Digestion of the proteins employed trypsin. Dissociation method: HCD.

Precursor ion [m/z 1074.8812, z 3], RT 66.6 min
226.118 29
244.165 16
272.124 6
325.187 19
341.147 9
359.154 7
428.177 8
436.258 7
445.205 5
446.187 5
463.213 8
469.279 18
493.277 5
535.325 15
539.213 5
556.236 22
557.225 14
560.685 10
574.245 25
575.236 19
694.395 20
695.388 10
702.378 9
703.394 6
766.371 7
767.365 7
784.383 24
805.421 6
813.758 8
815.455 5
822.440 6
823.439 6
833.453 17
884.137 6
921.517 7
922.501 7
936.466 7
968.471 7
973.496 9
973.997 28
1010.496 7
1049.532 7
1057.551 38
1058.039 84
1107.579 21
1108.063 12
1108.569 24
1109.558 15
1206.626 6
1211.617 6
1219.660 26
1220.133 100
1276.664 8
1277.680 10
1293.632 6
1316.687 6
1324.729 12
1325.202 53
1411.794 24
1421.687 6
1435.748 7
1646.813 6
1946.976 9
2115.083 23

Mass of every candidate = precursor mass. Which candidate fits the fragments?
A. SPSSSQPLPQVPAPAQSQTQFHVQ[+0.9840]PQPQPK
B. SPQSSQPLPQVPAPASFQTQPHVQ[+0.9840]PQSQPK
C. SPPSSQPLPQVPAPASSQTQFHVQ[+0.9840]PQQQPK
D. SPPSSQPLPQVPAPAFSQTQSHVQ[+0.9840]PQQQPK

Answer: A

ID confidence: 0.90
Ions assigned: [(244.165, "y2"), (469.279, "y4"), (694.395, "y6"), (823.439, "y7"), (922.501, "y8"), (1206.626, "y10"), (1435.748, "y12"), (1946.976, "y17"), (973.997, "y17^2"), (2115.083, "y19"), (1058.039, "y19^2"), (1107.579, "y20^2"), (1220.133, "y22^2"), (1325.202, "y24^2"), (272.124, "b3"), (359.154, "b4"), (446.187, "b5"), (574.245, "b6"), (784.383, "b8"), (1108.569, "b11"), (1276.664, "b13"), (1049.532, "y19-NH3^2"), (1211.617, "y22-NH3^2"), (1316.687, "y24-NH3^2"), (341.147, "b4-H2O"), (428.177, "b5-H2O"), (556.236, "b6-H2O"), (557.225, "b6-NH3"), (766.371, "b8-H2O"), (767.365, "b8-NH3"), (226.118, "int(QP)"), (325.187, "int(PQV)"), (436.258, "int(QPLP)"), (445.205, "int(QSQT)"), (493.277, "int(PQVPA)"), (535.325, "int(PLPQV)")]